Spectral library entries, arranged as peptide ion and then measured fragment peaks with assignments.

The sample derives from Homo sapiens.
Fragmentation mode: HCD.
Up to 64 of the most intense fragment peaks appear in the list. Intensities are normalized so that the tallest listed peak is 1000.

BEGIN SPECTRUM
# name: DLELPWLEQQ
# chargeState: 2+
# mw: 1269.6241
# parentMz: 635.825
| m/z (Th) | Relative | annotation |
| --- | --- | --- |
| 125.072 | 35 |  |
| 129.067 | 53 | y(1)-H2O |
| 130.051 | 177 | y(1)-NH3 |
| 147.077 | 429 | y(1) |
| 159.093 | 36 | immonium W |
| 201.125 | 1000 | a(2) |
| 215.141 | 63 | LE-CO internal |
| 223.074 | 36 |  |
| 229.120 | 920 | b(2) |
| 240.099 | 177 |  |
| 241.083 | 100 |  |
| 243.136 | 128 | LE internal |
| 256.146 | 196 | PW-CO internal |
| 257.126 | 263 | y(2)-H2O |
| 258.110 | 322 | y(2)-NH3 |
| 272.179 | 27 | WL-CO internal |
| 275.137 | 191 | y(2) |
| 284.011 | 35 |  |
| 284.141 | 514 | PW internal |
| 300.173 | 43 | WL internal |
| 301.167 | 39 |  |
| 313.027 | 34 |  |
| 329.086 | 30 |  |
| 330.169 | 65 | a(3) |
| 340.152 | 44 | b(3)-H2O |
| 352.116 | 38 |  |
| 358.163 | 907 | b(3) |
| 369.143 | 110 |  |
| 369.230 | 32 |  |
| 371.194 | 76 | LEQ internal |
| 386.169 | 90 | y(3)-H2O |
| 387.152 | 56 | y(3)-NH3 |
| 395.175 | 38 |  |
| 397.226 | 369 | LPW internal |
| 404.181 | 52 | y(3) |
| 455.217 | 35 |  |
| 471.249 | 107 | b(4) |
| 480.265 | 41 |  |
| 481.262 | 30 |  |
| 498.276 | 66 |  |
| 500.232 | 33 |  |
| 508.260 | 53 |  |
| 510.313 | 31 | LPWL internal |
| 512.256 | 53 |  |
| 517.266 | 73 | y(4) |
| 526.270 | 338 | ELPW internal |
| 543.297 | 61 |  |
| 568.300 | 40 | b(5) |
| 639.354 | 47 |  |
| 641.299 | 50 |  |
| 654.328 | 197 | PWLEQ internal |
| 672.344 | 32 |  |
| 703.345 | 38 | y(5) |
| 754.386 | 79 | b(6) |
| 767.411 | 31 |  |
| 768.409 | 44 |  |
| 782.387 | 46 | y(6)-H2O |
| 783.373 | 105 | y(6)-NH3 |
| 800.400 | 511 | y(6) |
| 867.465 | 31 | b(7) |
| 868.470 | 43 |  |
| 883.426 | 27 |  |
| 913.489 | 62 | y(7) |
| 996.507 | 17 | b(8) |
END SPECTRUM
ID confidence: 0.99

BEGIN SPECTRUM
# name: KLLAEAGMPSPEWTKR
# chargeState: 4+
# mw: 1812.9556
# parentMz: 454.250
| m/z (Th) | Relative | annotation |
| --- | --- | --- |
| 110.072 | 55 |  |
| 113.072 | 69 |  |
| 115.088 | 59 |  |
| 119.050 | 53 |  |
| 120.081 | 317 |  |
| 120.088 | 25 |  |
| 129.096 | 34 |  |
| 129.103 | 451 |  |
| 130.065 | 35 |  |
| 130.087 | 77 |  |
| 136.076 | 329 |  |
| 136.085 | 30 |  |
| 143.119 | 224 |  |
| 147.114 | 107 |  |
| 149.264 | 35 |  |
| 155.082 | 70 |  |
| 155.120 | 48 |  |
| 157.098 | 495 | PS-CO internal |
| 160.178 | 35 |  |
| 167.082 | 63 | PS-H2O internal |
| 173.129 | 326 |  |
| 175.120 | 383 | y(1) |
| 185.093 | 429 | PS internal |
| 196.146 | 82 |  |
| 199.109 | 115 | PE-CO internal |
| 200.140 | 56 |  |
| 201.124 | 95 |  |
| 213.993 | 52 |  |
| 227.104 | 224 | PE internal |
| 227.176 | 63 | LL internal |
| 227.456 | 43 |  |
| 239.090 | 73 |  |
| 307.396 | 50 |  |
| 327.081 | 91 |  |
| 333.202 | 52 | b(7)-H2O++ |
| 334.182 | 104 | y(8)+++ |
| 369.127 | 262 |  |
| 404.263 | 202 | y(3) |
| 408.723 | 622 | y(6)++ |
| 411.176 | 111 |  |
| 426.314 | 74 | b(4) |
| 452.239 | 320 | y(7)++ |
| 462.242 | 82 |  |
| 464.971 | 586 |  |
| 465.953 | 112 |  |
| 500.766 | 91 | y(8)++ |
| 541.320 | 56 |  |
| 552.315 | 86 |  |
| 555.353 | 229 | b(5) |
| 590.344 | 654 | y(4) |
| 665.400 | 323 | b(7)-H2O |
| 680.401 | 69 |  |
| 683.415 | 604 | b(7) |
| 706.379 | 68 |  |
| 719.387 | 363 | y(5) |
| 736.399 | 281 |  |
| 816.441 | 1000 | y(6) |
| 903.474 | 244 | y(7) |
| 913.474 | 108 |  |
| 914.466 | 80 |  |
| 1043.089 | 80 |  |
END SPECTRUM
ID confidence: 0.99

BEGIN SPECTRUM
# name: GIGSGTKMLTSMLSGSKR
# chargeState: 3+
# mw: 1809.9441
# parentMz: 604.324
| m/z (Th) | Relative | annotation |
| --- | --- | --- |
| 110.072 | 38 |  |
| 120.082 | 40 |  |
| 120.972 | 22 |  |
| 122.018 | 19 |  |
| 129.103 | 416 |  |
| 136.076 | 43 |  |
| 141.390 | 23 |  |
| 143.083 | 47 |  |
| 143.119 | 748 | a(2) |
| 155.093 | 24 |  |
| 171.114 | 228 | b(2) |
| 173.130 | 47 |  |
| 175.106 | 40 |  |
| 175.120 | 420 | y(1) |
| 184.101 | 27 |  |
| 199.182 | 29 |  |
| 217.138 | 48 |  |
| 267.656 | 72 | y(5)++ |
| 285.158 | 35 |  |
| 447.272 | 327 | y(4) |
| 516.293 | 40 | y(5)-H2O |
| 517.278 | 68 | b(11)++ |
| 534.303 | 1000 | y(5) |
| 544.257 | 52 |  |
| 547.044 | 46 |  |
| 568.160 | 44 |  |
| 590.318 | 43 |  |
| 630.358 | 42 | y(6)-NH3 |
| 647.392 | 584 | y(6) |
| 710.906 | 41 |  |
| 732.387 | 48 |  |
| 776.415 | 46 |  |
| 778.431 | 138 | y(7) |
| 820.932 | 228 | y(16)++ |
| 847.445 | 42 | y(8)-H2O |
| 863.453 | 51 |  |
| 865.461 | 227 | y(8) |
| 966.514 | 323 | y(9) |
| 1015.545 | 73 |  |
| 1033.548 | 64 | b(11) |
| 1079.596 | 238 | y(10) |
| 1210.634 | 140 | y(11) |
| 1211.639 | 165 | y(11) isotope |
| 1405.671 | 47 |  |
END SPECTRUM
ID confidence: 0.99

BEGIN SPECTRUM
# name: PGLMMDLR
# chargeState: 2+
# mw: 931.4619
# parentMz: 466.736
| m/z (Th) | Relative | annotation |
| --- | --- | --- |
| 113.059 | 19 |  |
| 120.081 | 39 |  |
| 123.080 | 17 |  |
| 127.086 | 100 | a(2) |
| 129.054 | 15 |  |
| 129.101 | 29 |  |
| 130.086 | 16 |  |
| 133.085 | 85 |  |
| 136.075 | 48 |  |
| 147.065 | 72 |  |
| 147.113 | 17 |  |
| 151.096 | 32 |  |
| 155.081 | 502 | b(2) |
| 158.091 | 18 | y(1)-NH3 |
| 169.085 | 36 |  |
| 175.118 | 123 | y(1) |
| 177.112 | 32 |  |
| 195.122 | 35 |  |
| 215.091 | 81 |  |
| 217.136 | 15 |  |
| 227.090 | 95 |  |
| 237.074 | 53 |  |
| 240.032 | 218 |  |
| 240.170 | 61 | a(3) |
| 241.105 | 15 |  |
| 249.158 | 17 |  |
| 255.085 | 29 |  |
| 268.027 | 37 |  |
| 268.165 | 274 | b(3) |
| 271.118 | 48 |  |
| 271.175 | 20 | y(2)-NH3 |
| 278.152 | 16 |  |
| 283.115 | 17 |  |
| 286.037 | 17 |  |
| 288.202 | 1000 | y(2) |
| 294.180 | 18 |  |
| 299.111 | 139 |  |
| 301.093 | 24 |  |
| 301.127 | 71 |  |
| 323.207 | 41 |  |
| 343.138 | 27 |  |
| 345.153 | 19 |  |
| 347.168 | 19 |  |
| 364.938 | 137 |  |
| 371.207 | 41 | a(4) |
| 378.116 | 29 | MMD internal |
| 384.997 | 19 |  |
| 399.204 | 33 | b(4) |
| 403.189 | 17 |  |
| 403.230 | 36 | y(3) |
| 413.179 | 42 |  |
| 422.925 | 100 |  |
| 431.191 | 60 |  |
| 449.199 | 48 |  |
| 454.978 | 17 |  |
| 464.217 | 38 |  |
| 534.269 | 220 | y(4) |
| 645.272 | 82 | b(6) |
| 664.330 | 49 |  |
| 665.309 | 453 | y(5) |
| 778.391 | 297 | y(6) |
| 780.389 | 39 |  |
| 818.397 | 16 |  |
| 835.413 | 822 | y(7) |
END SPECTRUM
ID confidence: 0.99

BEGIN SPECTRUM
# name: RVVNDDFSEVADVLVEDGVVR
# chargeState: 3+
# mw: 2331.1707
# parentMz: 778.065
| m/z (Th) | Relative | annotation |
| --- | --- | --- |
| 120.081 | 309 | immonium F |
| 142.098 | 33 |  |
| 143.118 | 31 | VA-CO internal |
| 158.092 | 52 | y(1)-NH3 |
| 171.113 | 50 | VA internal |
| 171.149 | 127 | VV-CO internal |
| 175.119 | 385 | y(1) |
| 183.113 | 30 |  |
| 185.165 | 126 | VL-CO internal |
| 187.072 | 38 | AD internal |
| 187.108 | 77 | DV-CO internal |
| 199.072 | 163 | SE-H2O internal |
| 199.144 | 58 | VV internal |
| 201.124 | 43 | EV-CO internal |
| 213.160 | 81 | VL internal |
| 215.103 | 42 | DV internal |
| 217.082 | 101 | SE internal |
| 217.098 | 40 |  |
| 229.119 | 44 | EV internal |
| 230.077 | 42 | ND internal |
| 239.114 | 30 |  |
| 256.178 | 44 | b(2) |
| 257.161 | 103 | y(2)-NH3 |
| 272.126 | 37 | DGV internal |
| 274.188 | 240 | y(2) |
| 286.140 | 255 | VAD internal |
| 316.149 | 50 | SEV internal |
| 327.252 | 36 | a(3) |
| 328.187 | 36 | DVL internal |
| 345.104 | 38 | NDD internal |
| 355.245 | 118 | b(3) |
| 373.256 | 116 | y(3) |
| 401.165 | 34 | VEDG internal |
| 413.253 | 38 | y(4)-NH3 |
| 430.278 | 1000 | y(4) |
| 458.220 | 62 | b(8)-H2O++ |
| 469.290 | 60 | b(4) |
| 502.214 | 39 |  |
| 522.741 | 136 | b(9)-H2O++ |
| 531.746 | 72 | b(9)++ |
| 545.305 | 450 | y(5) |
| 567.288 | 31 | b(5)-NH3 |
| 581.283 | 97 | b(10)++ |
| 584.316 | 140 | b(5) |
| 586.383 | 68 |  |
| 656.337 | 95 | y(6)-H2O |
| 657.329 | 38 |  |
| 674.347 | 758 | y(6) |
| 699.343 | 532 | b(6) |
| 773.416 | 895 | y(7) |
| 785.490 | 86 |  |
| 846.411 | 303 | b(7) |
| 886.500 | 444 | y(8) |
| 915.434 | 162 | b(8)-H2O |
| 933.443 | 118 | b(8) |
| 985.573 | 87 | y(9) |
| 1034.485 | 49 | a(9) |
| 1044.477 | 48 | b(9)-H2O |
| 1062.486 | 761 | b(9) |
| 1100.597 | 104 | y(10) |
| 1161.557 | 77 | b(10) |
| 1171.631 | 76 | y(11) |
| 1232.590 | 33 | b(11) |
| 1347.619 | 187 | b(12) |
END SPECTRUM
ID confidence: 0.99